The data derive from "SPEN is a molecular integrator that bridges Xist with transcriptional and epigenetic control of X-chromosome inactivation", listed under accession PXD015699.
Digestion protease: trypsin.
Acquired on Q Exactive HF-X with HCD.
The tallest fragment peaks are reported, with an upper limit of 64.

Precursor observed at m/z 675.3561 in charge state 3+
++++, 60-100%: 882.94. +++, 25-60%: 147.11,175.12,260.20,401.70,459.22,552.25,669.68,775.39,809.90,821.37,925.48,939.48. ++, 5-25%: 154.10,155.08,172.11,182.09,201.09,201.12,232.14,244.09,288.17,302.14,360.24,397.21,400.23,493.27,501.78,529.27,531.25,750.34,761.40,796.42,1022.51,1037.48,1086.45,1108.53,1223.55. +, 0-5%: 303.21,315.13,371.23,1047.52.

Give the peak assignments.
{"147.11": "y1 +K", "260.20": "y2 +L", "796.42": "y7", "925.48": "y8 +E", "1022.51": "y9 +P", "400.23": "b3 +KRD", "529.27": "b4 +E", "501.78": "b8²⁺", "775.39": "b13²⁺", "882.94": "b15²⁺ +SQ", "939.48": "b16²⁺ +L", "371.23": "y3-NH3", "493.27": "b8-NH3²⁺", "809.90": "b14-H2O²⁺", "669.68": "parent-NH3³⁺"}

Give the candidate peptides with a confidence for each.
KRDELGFRPEYSASQLK [near certain, 99%]

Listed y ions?
y1, y2, y7, y8 and y9.